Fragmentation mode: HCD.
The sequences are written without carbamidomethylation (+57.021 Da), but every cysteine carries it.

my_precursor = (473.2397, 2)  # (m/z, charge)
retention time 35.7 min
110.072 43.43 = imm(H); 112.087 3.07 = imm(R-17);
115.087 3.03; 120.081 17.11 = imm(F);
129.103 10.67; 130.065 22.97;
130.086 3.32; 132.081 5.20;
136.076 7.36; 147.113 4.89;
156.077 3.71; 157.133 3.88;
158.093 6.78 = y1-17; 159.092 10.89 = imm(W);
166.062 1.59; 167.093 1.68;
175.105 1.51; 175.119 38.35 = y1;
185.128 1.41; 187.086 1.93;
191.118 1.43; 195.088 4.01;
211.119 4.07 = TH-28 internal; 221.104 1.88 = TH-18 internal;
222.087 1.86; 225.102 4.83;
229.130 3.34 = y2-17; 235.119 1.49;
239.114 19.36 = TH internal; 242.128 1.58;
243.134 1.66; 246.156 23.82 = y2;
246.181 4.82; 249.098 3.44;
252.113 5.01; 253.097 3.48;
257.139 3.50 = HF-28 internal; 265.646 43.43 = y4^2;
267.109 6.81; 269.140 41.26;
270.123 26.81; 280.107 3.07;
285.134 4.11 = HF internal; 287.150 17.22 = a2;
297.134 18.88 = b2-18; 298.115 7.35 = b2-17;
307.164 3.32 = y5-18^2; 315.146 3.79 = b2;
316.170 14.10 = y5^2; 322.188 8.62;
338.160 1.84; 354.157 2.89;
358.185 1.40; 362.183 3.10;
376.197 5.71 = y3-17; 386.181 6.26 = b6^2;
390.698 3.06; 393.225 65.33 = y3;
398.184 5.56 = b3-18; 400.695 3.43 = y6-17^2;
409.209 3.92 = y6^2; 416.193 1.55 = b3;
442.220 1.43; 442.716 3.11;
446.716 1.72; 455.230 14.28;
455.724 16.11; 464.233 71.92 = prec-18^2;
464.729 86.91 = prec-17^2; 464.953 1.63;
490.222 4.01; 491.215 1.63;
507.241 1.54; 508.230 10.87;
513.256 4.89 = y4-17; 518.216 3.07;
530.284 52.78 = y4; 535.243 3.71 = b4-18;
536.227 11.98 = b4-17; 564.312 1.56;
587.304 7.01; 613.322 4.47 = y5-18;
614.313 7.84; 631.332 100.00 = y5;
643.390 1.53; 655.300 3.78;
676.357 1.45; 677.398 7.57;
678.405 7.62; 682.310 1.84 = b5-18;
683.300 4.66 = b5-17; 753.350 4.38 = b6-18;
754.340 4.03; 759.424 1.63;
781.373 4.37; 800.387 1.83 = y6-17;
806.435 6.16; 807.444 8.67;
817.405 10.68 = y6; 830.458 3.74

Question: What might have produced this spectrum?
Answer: QWTHFAR (firm, 99%)

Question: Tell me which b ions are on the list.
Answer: b2, b3 and b6.

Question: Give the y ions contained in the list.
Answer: y1, y2, y3, y4, y5 and y6.

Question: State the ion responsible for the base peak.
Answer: m/z 631.332 corresponds to y5, i.e. the last 5 residues (THFAR), charge 1+.